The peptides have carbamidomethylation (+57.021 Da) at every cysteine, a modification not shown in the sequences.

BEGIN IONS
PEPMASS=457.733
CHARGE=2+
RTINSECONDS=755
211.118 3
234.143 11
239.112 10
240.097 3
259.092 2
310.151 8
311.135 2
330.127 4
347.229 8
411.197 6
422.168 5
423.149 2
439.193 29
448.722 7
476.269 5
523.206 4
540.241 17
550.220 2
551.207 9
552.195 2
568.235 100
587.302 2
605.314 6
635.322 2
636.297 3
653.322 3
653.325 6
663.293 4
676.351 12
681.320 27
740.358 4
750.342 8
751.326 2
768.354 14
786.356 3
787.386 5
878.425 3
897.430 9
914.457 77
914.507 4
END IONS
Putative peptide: unknown
Neutral mass: 913.451 Da

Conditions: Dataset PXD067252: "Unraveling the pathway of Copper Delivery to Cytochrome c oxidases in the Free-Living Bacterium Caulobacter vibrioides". This sample is of Caulobacter vibrioides NA1000 origin. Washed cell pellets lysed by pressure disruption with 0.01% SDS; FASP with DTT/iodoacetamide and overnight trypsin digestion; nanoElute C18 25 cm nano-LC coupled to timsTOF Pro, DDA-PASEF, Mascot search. Experimental condition: strain: NA1000; material: whole cells. Cleavage enzyme: trypsin. The experiment used timsTOF Pro as its mass spectrometer.